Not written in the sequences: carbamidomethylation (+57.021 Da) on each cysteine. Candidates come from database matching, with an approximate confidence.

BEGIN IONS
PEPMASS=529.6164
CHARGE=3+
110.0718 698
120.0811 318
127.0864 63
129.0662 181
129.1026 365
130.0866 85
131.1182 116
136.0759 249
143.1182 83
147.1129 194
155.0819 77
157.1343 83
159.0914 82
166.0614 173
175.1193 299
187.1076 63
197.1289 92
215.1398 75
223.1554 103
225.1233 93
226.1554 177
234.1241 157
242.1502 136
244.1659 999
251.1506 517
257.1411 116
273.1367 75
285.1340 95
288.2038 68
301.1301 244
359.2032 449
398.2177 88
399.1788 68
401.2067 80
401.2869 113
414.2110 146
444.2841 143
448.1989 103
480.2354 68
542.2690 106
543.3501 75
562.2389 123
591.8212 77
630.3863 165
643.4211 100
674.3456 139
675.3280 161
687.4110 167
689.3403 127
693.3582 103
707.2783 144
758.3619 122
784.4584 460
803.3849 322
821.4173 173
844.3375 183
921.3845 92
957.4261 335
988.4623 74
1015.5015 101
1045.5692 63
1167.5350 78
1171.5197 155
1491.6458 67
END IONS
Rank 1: GAIYHFNPGSVSIPK
ID confidence: confident, 99%
Modified residues: none; Chemical formula: C74H111N19O20; Mass error: +1.3 ppm; Backbone bonds with an ion: 12 of 14; From protein: Phosphoesterase (yfcE, A0A7H8UES9); Organism: Enterobacter cloacae; Order taken from the database: G1-A2, S12-I13
Peak assignments: 244.1659: y2 | 110.0718: immonium H | 784.4584: y8 | 129.1026: y1-H2O | 803.3849: b7 | 120.0811: immonium F | 136.0759: immonium Y | 301.1301: internal-YH | 147.1129: y1 | 129.0662: b2 | 226.1554: y2-H2O | 687.4110: y7 | 630.3863: y6 | 414.2110: internal-IYH | 444.2841: y4 | 242.1502: b3 | 689.3403: b6 | 562.2389: internal-YHFN | 257.1411: internal-HF-CO | 542.2690: b5 | 448.1989: internal-YHF | 285.1340: internal-HF | 130.0866: y1-NH3 | 591.8212: y11++ | 155.0819: internal-PG | 543.3501: y5 | 273.1367: internal-YH-CO | 399.1788: internal-HFN | 127.0864: internal-PG-CO | 187.1076: internal-SV | 1045.5692: y10

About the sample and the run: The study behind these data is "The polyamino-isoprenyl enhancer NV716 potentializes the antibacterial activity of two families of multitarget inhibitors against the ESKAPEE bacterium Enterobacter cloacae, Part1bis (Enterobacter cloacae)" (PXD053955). The sample was taken from Enterobacter cloacae. The sample: strain: ATCC 23355; material: cell lysate; extract: streptavidin enrichment of click-labelled proteins. Digestion of the proteins employed trypsin. Recorded on Q Exactive Plus. The software merged each recognised isotope cluster into one peak at charge 1.